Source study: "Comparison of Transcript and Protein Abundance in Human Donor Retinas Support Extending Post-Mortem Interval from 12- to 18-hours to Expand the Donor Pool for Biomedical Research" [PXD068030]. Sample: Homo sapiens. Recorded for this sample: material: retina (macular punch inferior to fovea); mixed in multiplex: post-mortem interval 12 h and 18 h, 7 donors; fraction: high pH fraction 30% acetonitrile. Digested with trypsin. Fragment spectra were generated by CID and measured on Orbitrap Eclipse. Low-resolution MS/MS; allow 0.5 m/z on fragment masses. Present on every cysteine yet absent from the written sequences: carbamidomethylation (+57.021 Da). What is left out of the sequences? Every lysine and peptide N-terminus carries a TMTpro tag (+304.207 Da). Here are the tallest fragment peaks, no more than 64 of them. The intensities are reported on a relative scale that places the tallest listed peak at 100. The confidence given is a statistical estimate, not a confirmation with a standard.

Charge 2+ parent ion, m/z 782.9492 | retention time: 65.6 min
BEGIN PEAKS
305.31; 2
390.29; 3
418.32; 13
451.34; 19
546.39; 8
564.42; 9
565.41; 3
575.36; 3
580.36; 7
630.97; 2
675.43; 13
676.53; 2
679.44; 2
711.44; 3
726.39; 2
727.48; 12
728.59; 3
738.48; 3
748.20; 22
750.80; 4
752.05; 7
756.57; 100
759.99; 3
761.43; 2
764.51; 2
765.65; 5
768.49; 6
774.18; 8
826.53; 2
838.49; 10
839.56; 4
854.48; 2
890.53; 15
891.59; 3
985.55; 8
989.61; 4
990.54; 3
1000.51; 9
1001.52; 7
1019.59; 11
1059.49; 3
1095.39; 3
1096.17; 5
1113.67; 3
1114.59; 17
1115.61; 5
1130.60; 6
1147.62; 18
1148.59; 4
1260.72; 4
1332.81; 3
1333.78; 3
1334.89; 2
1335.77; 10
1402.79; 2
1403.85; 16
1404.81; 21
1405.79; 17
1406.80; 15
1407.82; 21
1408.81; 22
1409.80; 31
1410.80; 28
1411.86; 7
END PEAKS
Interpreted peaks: [(451.34, "y1+"), (580.36, "y2+"), (727.48, "y3+"), (890.53, "y4+"), (1019.59, "y5+"), (1147.62, "y6+"), (418.32, "b1+"), (546.39, "b2+"), (675.43, "b3+"), (838.49, "b4+"), (985.55, "b5+"), (1114.59, "b6+"), (1130.60, "y6-NH3+"), (390.29, "a1+"), (774.18, "prec-H2O++"), (676.53, "b3+ 13C"), (728.59, "y3+ 13C"), (839.56, "b4+ 13C"), (891.59, "y4+ 13C"), (1115.61, "b6+ 13C"), (1148.59, "y6+ 13C")]
Peptide matches:
  LQEYFEK, probability 99%
Formula: C61[13C]14H115N11[15N]4O20; Monoisotopic mass: 1563.8794 Da; Precursor error: +2.8 ppm; Share of listed intensity explained: 31%; Bond coverage: 6 of 6; Source protein: Protein PTHB1 (BBS9, Q3SYG4); Position in protein: 620-626; Species: Homo sapiens; Observed mass: 1563.884 Da